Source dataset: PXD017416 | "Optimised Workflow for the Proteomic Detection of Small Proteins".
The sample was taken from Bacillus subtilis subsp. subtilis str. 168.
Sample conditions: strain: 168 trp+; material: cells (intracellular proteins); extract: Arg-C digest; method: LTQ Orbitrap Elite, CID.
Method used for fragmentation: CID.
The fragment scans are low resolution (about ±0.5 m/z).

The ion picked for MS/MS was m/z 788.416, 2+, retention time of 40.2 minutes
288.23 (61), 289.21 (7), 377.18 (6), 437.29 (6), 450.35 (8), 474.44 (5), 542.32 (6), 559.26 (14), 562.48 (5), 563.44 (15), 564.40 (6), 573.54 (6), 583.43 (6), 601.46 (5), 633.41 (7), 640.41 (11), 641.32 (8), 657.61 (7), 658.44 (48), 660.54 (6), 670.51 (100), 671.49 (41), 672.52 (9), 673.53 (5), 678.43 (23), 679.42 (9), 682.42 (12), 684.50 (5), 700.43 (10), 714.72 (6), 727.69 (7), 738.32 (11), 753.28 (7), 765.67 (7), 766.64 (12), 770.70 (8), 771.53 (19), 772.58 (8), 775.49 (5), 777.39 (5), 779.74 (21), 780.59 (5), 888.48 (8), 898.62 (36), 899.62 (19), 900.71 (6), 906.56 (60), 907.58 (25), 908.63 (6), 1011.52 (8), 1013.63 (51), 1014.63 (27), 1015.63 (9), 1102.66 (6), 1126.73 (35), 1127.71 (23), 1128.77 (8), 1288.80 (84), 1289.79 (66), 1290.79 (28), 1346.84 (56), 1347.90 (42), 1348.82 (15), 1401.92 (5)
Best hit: TKGYLDDIPVADIR
Certainty: almost certain
Elemental formula: C70H114N18O23
Monoisotopic mass: 1574.8304 Da
Matched intensity: 76%
Bonds covered: 11 of 13
Protein's organism: Bacillus subtilis
Order not shown by the fragments: D7-I8, A11-D12
Fragment assignments: y6 670.51, b12 1288.80, y11 1289.79, y2 288.23, b8 906.56, y12 1346.84, y9 1013.63, y12 isotope 1347.90, y6 isotope 671.49, y8 898.62, y10 1126.73, y11 isotope 1290.79, y9 isotope 1014.63, b8 isotope 907.58, b6 678.43, y10 isotope 1127.71, precursor-H2O++ 779.74, y8 isotope 899.62, b5 563.44, y7-NH3 766.64, y13++ 738.32, b6 isotope 679.42, b8-H2O 888.48, b4 450.35, y7-H2O 765.67, y5 573.54, b5 isotope 564.40, b6-H2O 660.54, b10 1102.66, y4 474.44, b7-H2O 775.49, b13 1401.92